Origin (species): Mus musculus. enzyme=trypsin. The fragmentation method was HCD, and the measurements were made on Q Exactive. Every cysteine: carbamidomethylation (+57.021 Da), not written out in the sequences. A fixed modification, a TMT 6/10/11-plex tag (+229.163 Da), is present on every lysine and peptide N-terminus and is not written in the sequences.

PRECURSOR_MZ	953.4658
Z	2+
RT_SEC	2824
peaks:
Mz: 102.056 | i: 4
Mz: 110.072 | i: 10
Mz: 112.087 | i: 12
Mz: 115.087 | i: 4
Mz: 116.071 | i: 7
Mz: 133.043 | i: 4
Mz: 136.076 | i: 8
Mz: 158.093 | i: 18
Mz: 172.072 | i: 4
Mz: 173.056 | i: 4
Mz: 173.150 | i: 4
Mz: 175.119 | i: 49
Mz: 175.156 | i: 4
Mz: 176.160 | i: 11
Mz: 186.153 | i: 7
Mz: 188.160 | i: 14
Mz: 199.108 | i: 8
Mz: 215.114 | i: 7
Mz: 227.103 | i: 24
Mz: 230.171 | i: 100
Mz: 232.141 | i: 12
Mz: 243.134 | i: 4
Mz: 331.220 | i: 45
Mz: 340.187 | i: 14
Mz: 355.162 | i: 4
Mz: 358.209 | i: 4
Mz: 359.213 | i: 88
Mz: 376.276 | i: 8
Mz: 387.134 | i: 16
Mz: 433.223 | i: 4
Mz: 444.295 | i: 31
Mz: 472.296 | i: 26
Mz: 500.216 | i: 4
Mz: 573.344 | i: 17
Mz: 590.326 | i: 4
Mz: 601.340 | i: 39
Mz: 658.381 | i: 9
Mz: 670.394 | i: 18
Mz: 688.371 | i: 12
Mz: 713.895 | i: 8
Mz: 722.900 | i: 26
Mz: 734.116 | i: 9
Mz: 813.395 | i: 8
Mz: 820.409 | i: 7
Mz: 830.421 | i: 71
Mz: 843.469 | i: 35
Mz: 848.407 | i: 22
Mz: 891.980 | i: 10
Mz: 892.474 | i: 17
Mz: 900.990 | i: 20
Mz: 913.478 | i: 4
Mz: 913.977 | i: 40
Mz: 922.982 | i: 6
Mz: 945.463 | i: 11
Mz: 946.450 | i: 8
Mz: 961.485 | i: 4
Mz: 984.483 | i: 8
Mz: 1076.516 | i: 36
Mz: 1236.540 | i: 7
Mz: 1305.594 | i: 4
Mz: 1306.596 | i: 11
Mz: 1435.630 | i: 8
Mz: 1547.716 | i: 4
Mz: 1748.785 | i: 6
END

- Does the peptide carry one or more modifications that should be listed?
  None to report.

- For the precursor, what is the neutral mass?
  The value is 1904.917 Da, the product of (m/z − 1.00728) and 2.

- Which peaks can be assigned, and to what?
  230.171 (whole tag) | 359.213 (b_1+) | 830.421 (y_7+) | 175.119 (y_1+) | 331.220 (a_1+) | 601.340 (b_3+) | 1076.516 (b_7+) | 444.295 (y_4+) | 472.296 (b_2+) | 227.103 (internal-PE) | 848.407 (b_5+) | 670.394 (y_6+) | 158.093 (y_1-NH3+) | 573.344 (y_5+) | 387.134 (internal-CPE) | 340.187 (internal-PEL) | 232.141 (y_2+) | 112.087 (R-NH3 immonium) | 688.371 (b_4+) | 945.463 (y_8+) | 813.395 (y_7-NH3+) | 199.108 (internal-PE-CO) | 1236.540 (b_8+) | 215.114 (y_2-NH3+) | 820.409 (a_5+) | 243.134 (internal-LE) | 961.485 (b_6+) | 500.216 (internal-CPEL) | 102.056 (E immonium) | 1305.594 (y_11+) | 1547.716 (y_13+) | 133.043 (C(cam) immonium)

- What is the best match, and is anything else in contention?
  ELESCIDCPELVGR (0.99)

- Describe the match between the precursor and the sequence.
  The calculated value is m/z 953.4660, and the resulting error is -0.2 ppm.